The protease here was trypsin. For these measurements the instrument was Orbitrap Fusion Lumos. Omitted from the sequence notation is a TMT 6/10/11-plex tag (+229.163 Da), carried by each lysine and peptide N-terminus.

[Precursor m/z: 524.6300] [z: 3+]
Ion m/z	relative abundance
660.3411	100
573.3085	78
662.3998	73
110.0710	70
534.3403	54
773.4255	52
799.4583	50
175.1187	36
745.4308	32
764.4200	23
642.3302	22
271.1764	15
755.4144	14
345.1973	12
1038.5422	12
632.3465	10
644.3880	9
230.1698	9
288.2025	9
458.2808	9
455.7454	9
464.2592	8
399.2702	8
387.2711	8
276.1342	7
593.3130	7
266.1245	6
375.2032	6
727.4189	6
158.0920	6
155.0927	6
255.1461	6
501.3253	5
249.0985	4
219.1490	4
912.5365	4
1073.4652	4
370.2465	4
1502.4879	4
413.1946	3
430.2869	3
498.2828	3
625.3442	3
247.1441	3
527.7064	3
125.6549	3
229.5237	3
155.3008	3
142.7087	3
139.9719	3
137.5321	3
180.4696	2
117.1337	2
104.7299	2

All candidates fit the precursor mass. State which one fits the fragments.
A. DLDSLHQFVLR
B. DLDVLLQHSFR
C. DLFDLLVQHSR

A: DLDSLHQFVLR. Count the b and y ions that match: 15 for A, 4 for B and 3 for C.

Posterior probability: 0.99
Marked peaks: 175.1187 = y1 | 288.2025 = y2 | 387.2711 = y3 | 534.3403 = y4 | 662.3998 = y5 | 799.4583 = y6 | 912.5365 = y7 | 345.1973 = b1 | 458.2808 = b2 | 573.3085 = b3 | 660.3411 = b4 | 773.4255 = b5 | 455.7454 = b6++ | 1038.5422 = b7 | 593.3130 = b8++ | 158.0920 = y1-NH3 | 271.1764 = y2-NH3 | 370.2465 = y3-NH3 | 642.3302 = b4-H2O | 755.4144 = b5-H2O | 430.2869 = a2 | 632.3465 = a4 | 745.4308 = a5 | 219.1490 = int. FV-CO | 247.1441 = int. FV | 266.1245 = int. HQ | 276.1342 = int. QF | 375.2032 = int. QFV | 413.1946 = int. HQF | 110.0710 = immonium H | 230.1698 = cleaved tag